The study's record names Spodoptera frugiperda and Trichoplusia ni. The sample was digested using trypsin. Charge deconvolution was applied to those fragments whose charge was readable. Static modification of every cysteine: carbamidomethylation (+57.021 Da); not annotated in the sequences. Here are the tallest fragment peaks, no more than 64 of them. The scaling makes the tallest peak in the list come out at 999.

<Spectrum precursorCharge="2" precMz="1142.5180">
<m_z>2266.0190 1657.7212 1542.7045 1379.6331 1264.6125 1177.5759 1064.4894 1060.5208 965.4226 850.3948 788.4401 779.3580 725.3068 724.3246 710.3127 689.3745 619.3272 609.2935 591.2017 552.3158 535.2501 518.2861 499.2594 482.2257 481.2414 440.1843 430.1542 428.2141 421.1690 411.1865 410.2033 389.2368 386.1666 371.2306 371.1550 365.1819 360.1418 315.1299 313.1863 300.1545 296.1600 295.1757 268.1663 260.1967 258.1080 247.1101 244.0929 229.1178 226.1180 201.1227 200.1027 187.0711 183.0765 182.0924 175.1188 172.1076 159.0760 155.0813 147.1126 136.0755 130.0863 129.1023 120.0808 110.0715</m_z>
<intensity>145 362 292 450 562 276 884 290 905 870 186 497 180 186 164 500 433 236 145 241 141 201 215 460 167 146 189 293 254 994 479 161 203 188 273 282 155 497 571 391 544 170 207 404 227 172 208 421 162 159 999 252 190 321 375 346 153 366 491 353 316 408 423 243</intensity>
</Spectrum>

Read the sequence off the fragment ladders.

Neutral mass 2283.021 Da (precursor m/z 1142.5180, 2+).

y ladder (C-terminus first), start = water + proton (19.018):
y1 147.1126: +128.0948 = K
y2 260.1967: +113.0841 = L/I
y3 389.2368: +129.0401 = E
y4 518.2861: +129.0493 = E
y5 619.3272: +101.0411 = T
y6 779.3580: +160.0308 = C(+57.02)
y7 850.3948: +71.0368 = A
y8 965.4226: +115.0278 = D
y9 1064.4894: +99.0668 = V
y10 1177.5759: +113.0865 = L/I
y11 1264.6125: +87.0366 = S
y12 1379.6331: +115.0206 = D
y13 1542.7045: +163.0714 = Y
y14 1657.7212: +115.0167 = D
Subtract the last y ion from the whole peptide (MH+): 626.31 = a gap that this step does not resolve

b series (read from the N-terminus; start 1.007, a proton):
b2 200.1027: +199.0954 = possibly A + Q (order not shown)
b3 313.1863: +113.0836 = L/I
b4 428.2141: +115.0278 = D

b 428.2141 plus y 1657.7212 differs from the neutral mass plus two protons by 199.10 = possibly A + Q (order not shown)

Reading, N- to C-terminus: [199.0954 Da]LD[199.10 Da]DYDSLVDACTEELK (unresolved stretches are given as masses). L = Leu or Ile.

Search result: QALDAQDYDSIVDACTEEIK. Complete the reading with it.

QA accounts for the 199.0954 gap (calc. 199.096).
AQ accounts for the 199.10 gap (calc. 199.096).
Total: 2283.021 Da calculated, 2283.021 Da from the precursor.

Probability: 0.99
Annotation: 129.10 (y1-H2O), 130.09 (y1-NH3), 136.08 (immonium Y), 147.11 (y1), 159.08 (internal DA-CO), 172.11 (a2), 182.09 (b2-H2O), 183.08 (b2-NH3), 187.07 (internal DA), 200.10 (b2), 201.12 (internal SI), 229.12 (internal LD), 244.09 (internal QD), 260.20 (y2), 295.18 (b3-H2O), 296.16 (b3-NH3), 300.15 (internal ALD), 313.19 (b3), 315.13 (internal DAQ), 360.14 (internal TEE), 371.23 (y3-H2O), 389.24 (y3), 410.20 (b4-H2O), 411.19 (b4-NH3), 428.21 (b4), 430.15 (internal DAQD), 481.24 (b5-H2O), 482.23 (b5-NH3), 518.29 (y4), 609.29 (b6-H2O), 619.33 (y5), 724.32 (b7-H2O), 725.31 (b7-NH3), 779.36 (y6), 850.39 (y7), 965.42 (y8), 1064.49 (y9), 1177.58 (y10), 1264.61 (y11), 1379.63 (y12), 1542.70 (y13), 1657.72 (y14)